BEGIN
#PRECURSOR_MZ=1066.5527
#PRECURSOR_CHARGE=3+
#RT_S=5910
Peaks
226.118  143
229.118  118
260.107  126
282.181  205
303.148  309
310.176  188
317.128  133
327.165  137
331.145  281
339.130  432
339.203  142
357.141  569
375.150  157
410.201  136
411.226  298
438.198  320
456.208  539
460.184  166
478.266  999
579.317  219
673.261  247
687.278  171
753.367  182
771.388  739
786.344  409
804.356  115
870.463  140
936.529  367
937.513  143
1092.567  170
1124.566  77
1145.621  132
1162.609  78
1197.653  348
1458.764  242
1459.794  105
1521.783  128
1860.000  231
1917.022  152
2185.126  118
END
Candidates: {"ESGTVC[Carbamidomethyl]GIPLPAGLQNGDRLPEPLFTPAYK": "90%"}
PTMs: carbamidomethylation on C6
Backbone bonds with an ion: 8 of 29
Stretches of unproven order: E1-T4, V5-I8, P9-L10, P11-L20, P21-E22, P23-F25, P27-A28, Y29-K30
Peaks accounted for:
226.118: int. PAG
260.107: int. VC[Carbamidomethyl]
282.181: int. LPA
310.176: y2
317.128: int. VC[Carbamidomethyl]G
331.145: int. C[Carbamidomethyl]GI
339.203: int. LPAG
357.141: b4-H2O
375.150: b4
411.226: y7-H2O++
456.208: b5-H2O
478.266: y4
579.317: y5
673.261: b7-H2O
786.344: b8-H2O
804.356: b8
936.529: y8
1092.567: y20++
1162.609: y10
1197.653: y22++

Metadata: The sample was sourced from Microbacterium sp. Sample details: strain: HG3. Enzyme: trypsin. Spectrometer: Q Exactive HF.